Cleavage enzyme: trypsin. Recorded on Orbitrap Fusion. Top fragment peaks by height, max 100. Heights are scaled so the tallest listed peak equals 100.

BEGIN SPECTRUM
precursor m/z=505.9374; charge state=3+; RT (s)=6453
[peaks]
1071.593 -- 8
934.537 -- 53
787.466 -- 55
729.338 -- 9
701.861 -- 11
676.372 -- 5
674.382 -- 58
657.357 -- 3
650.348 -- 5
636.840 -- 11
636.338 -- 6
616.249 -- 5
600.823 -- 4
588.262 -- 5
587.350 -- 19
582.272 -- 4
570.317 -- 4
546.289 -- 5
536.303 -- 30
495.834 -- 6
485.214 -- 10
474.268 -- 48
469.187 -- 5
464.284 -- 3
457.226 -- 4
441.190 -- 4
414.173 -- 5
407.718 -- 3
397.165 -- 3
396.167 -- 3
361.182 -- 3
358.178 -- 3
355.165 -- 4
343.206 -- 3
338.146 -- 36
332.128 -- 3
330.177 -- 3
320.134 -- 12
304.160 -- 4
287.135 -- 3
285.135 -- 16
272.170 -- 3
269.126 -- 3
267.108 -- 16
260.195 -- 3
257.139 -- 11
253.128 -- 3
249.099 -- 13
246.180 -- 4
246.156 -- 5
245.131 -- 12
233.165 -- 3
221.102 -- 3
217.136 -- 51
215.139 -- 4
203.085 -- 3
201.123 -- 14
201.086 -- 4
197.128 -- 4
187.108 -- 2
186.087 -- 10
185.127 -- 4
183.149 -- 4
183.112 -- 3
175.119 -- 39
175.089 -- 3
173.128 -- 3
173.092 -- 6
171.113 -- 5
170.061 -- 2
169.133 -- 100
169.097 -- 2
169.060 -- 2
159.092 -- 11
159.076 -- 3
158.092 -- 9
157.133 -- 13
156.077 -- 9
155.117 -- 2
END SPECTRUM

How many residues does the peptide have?
Peptide length = 13 residues.

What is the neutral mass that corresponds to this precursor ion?
A neutral mass of 1514.790 Da follows from (m/z − 1.00728) × 3.

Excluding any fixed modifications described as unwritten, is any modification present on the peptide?
No reportable modification.

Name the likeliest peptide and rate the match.
LMAEHFLSLGLER
Chance of being right: 99%
Next best: nothing close

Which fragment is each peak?
175.119  y1 +R
304.160  y2 +E
474.268  y4 +GL
587.350  y5 +L
674.382  y6 +S
787.466  y7 +L
934.537  y8 +F
1071.593  y9 +H
536.303  y9^2
600.823  y10^2 +E
636.338  y11^2 +A
701.861  y12^2 +M
245.131  b2 +LM
582.272  b5 +AEH
729.338  b6 +F
158.092  y1-NH3
287.135  y2-NH3
657.357  y6-NH3
217.136  a2
171.113  LG internal
173.092  AE-CO internal
173.128  LS-CO internal
175.089  MA-CO internal
183.112  LS-H2O internal
201.086  AE internal
201.123  LS internal
203.085  MA internal
249.099  EH-H2O internal
257.139  HF-CO internal
267.108  EH internal
285.135  HF internal
320.134  AEH-H2O internal
332.128  MAE internal
338.146  AEH internal
469.187  MAEH internal
485.214  AEHF internal